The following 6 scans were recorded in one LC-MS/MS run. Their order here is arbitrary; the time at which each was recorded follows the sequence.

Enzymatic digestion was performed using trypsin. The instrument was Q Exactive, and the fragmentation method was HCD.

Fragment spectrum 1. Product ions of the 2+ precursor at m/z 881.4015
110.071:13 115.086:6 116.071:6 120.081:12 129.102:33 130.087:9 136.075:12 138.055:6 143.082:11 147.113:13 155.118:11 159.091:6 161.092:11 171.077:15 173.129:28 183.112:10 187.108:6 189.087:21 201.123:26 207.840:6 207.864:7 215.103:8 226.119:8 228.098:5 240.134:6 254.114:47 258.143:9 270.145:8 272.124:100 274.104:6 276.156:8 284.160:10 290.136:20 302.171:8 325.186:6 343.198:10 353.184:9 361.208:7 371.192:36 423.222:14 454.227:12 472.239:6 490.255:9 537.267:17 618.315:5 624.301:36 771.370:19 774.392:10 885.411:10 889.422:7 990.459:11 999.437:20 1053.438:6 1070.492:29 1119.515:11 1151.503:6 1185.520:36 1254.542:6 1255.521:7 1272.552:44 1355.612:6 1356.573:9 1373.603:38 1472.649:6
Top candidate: TSTVTSN[+0.9840]ANNFSNFEK [very strong, 98%]
Fragment matches:
b3-H2O	272.124
y11	1272.552
y12	1373.603
b4-H2O	371.192
y10	1185.520
y5	624.301
y1-H2O	129.102
y9	1070.492
int(TV-CO)	173.129
int(TV)	201.123
b2	189.087
b3	290.136
y6	771.370
y4	537.267
b2-H2O	171.077
y3	423.222
y1	147.113
F immonium	120.081
a2	161.092
int(TVT-H2O)	284.160
y7	885.411
int(TV-H2O)	183.112
b5	490.255
y2-H2O	258.143
y12-NH3	1356.573
y1-NH3	130.087
y2	276.156
int(TVT)	302.171
y11-NH3	1255.521
int(SN[+0.9840]A)	274.104
y11-H2O	1254.542
b5-H2O	472.239
Elution time: 32.4 minutes

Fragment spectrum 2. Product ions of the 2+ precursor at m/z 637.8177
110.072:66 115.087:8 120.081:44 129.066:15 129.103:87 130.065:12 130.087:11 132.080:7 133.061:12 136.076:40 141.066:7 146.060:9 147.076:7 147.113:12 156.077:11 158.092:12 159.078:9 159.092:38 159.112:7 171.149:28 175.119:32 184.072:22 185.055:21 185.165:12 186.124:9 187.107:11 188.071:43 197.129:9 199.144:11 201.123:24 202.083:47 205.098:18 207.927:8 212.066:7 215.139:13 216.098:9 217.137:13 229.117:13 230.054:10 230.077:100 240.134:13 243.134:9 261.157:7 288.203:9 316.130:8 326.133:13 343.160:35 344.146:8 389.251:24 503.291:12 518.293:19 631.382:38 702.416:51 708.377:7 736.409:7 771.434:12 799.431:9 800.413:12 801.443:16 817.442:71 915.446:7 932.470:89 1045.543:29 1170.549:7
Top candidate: NDLDN[+0.9840]ALETLR [very strong, 99%]
Fragment matches:
b2	230.077
y8	932.470
y7	817.442
y6	702.416
a2	202.083
y5	631.382
b3	343.160
y1	175.119
y9	1045.543
int(DL-CO)	201.123
y3	389.251
y4	518.293
b3-NH3	326.133
int(DL)	229.117
int(TL)	215.139
y7-NH3	800.413
y1-NH3	158.092
y7-H2O	799.431
int(LE)	243.134
int(TL-H2O)	197.129
y2	288.203
int(DLD)	344.146
y8-NH3	915.446
b2-H2O	212.066
Elution time: 38.5 minutes

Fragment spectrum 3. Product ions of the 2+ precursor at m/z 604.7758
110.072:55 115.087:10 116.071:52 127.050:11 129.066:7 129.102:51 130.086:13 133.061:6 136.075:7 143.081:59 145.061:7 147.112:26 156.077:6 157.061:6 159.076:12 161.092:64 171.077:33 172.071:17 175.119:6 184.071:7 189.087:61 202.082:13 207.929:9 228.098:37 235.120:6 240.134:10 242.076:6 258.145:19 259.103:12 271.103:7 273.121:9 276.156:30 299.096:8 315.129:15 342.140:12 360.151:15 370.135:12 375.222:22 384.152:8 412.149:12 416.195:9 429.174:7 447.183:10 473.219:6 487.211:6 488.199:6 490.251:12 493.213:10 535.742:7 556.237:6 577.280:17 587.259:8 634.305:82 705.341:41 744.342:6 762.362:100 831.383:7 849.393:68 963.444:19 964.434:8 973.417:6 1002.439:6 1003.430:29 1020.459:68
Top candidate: STGNSGAGSDVEK [very strong, 99%]
Fragment matches:
y8	762.362
y6	634.305
y11	1020.459
y9	849.393
a2	161.092
b2	189.087
y1-H2O	129.102
y7	705.341
b3-H2O	228.098
b2-H2O	171.077
y2	276.156
y11-NH3	1003.430
y1	147.112
y3	375.222
y2-H2O	258.145
y10	963.444
int(GN)	172.071
y5	577.280
b4	360.151
y1-NH3	130.086
int(NS)	202.082
int(GNS)	259.103
b4-H2O	342.140
int(TG)	159.076
y4	490.251
int(SG-H2O)	127.050
b5	447.183
y9-H2O(2+)	416.195
int(TGN)	273.121
y9-H2O	831.383
int(SG)	145.061
int(NS-H2O)	184.071
int(GA)	129.066
b5-H2O	429.174
y4-NH3	473.219
y11-H2O	1002.439
Elution time: 9.2 minutes

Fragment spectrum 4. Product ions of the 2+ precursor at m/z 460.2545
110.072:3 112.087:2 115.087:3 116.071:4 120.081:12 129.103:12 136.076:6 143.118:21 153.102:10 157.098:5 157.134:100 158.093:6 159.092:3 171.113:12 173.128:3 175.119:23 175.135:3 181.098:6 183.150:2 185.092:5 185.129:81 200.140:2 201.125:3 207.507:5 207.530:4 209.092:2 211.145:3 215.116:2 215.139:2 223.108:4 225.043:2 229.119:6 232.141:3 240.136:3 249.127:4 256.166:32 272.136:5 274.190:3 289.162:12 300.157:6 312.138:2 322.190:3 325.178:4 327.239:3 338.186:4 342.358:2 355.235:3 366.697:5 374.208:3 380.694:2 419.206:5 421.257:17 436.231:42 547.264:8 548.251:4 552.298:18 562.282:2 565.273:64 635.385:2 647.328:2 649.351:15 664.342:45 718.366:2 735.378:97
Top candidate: ALAVEFGGR [very strong, 99%]
Fragment matches:
a2	157.134
y7	735.378
b2	185.129
y5	565.273
y6	664.342
y4	436.231
b3	256.166
y1	175.119
int(AV-CO)	143.118
int(AV)	171.113
y3	289.162
F immonium	120.081
y5-H2O	547.264
int(AVE)	300.157
y1-NH3	158.093
int(VE)	229.119
y3-NH3	272.136
y4-NH3	419.206
y5-NH3	548.251
int(VE-CO)	201.125
a4	327.239
y2	232.141
b4	355.235
R-NH3 immonium	112.087
y2-NH3	215.116
Elution time: 30.8 minutes

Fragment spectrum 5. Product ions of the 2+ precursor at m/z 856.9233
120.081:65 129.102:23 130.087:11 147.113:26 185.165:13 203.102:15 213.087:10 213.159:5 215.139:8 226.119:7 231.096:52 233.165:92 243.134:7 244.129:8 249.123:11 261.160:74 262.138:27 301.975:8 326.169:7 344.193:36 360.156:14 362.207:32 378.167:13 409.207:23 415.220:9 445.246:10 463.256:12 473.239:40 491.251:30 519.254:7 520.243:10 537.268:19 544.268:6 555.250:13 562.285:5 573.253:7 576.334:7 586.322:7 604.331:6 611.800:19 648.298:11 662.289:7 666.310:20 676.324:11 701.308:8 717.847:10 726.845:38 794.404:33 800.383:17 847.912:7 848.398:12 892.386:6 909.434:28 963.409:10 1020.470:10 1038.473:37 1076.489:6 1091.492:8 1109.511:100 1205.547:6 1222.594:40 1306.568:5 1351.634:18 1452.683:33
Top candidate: LFTEIAEDKEQFDK [very strong, 99%]
Fragment matches:
y9	1109.511
a2	233.165
b2	261.160
F immonium	120.081
int(TE)	231.096
y10	1222.594
b4-H2O	473.239
y12(2+)	726.845
y8	1038.473
b3-H2O	344.193
y12	1452.683
y6	794.404
b3	362.207
b4	491.251
y7	909.434
y2	262.138
y1	147.113
y1-H2O	129.102
y3	409.207
y5	666.310
y4	537.268
y10(2+)	611.800
y11	1351.634
y13(2+)	800.383
int(TE-CO)	203.102
int(FTE-H2O)	360.156
int(FTE)	378.167
a4	463.256
y1-NH3	130.087
y11(2+)	676.324
y5-H2O	648.298
int(FT)	249.123
y4-NH3	520.243
b12-NH3(2+)	717.847
y8-H2O	1020.470
int(TE-H2O)	213.087
int(TEIA)	415.220
y2-H2O	244.129
int(EI-CO)	215.139
y9-H2O	1091.492
int(EI)	243.134
b5-H2O	586.322
precursor-H2O(2+)	847.912
y4-H2O	519.254
b5	604.331
Elution time: 53.6 minutes

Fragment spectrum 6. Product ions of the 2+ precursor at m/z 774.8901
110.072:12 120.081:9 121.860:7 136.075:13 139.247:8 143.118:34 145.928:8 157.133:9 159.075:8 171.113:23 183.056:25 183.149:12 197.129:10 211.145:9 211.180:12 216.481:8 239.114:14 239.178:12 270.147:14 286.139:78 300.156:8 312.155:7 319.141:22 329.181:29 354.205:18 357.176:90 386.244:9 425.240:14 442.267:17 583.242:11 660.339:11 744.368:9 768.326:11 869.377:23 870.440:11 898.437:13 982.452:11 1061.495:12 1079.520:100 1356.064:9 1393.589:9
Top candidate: GIDALPLTGQYTHY [very strong, 99%]
Fragment matches:
y9	1079.520
b4	357.176
b3	286.139
a2	143.118
a4	329.181
y7	869.377
b2	171.113
y2	319.141
int(TH)	239.114
Y immonium	136.075
int(LP-CO)	183.149
y9-H2O	1061.495
H immonium	110.072
y6	768.326
y4	583.242
y8	982.452
int(LP)	211.145
int(IDA)	300.156
int(TG)	159.075
Elution time: 48.2 minutes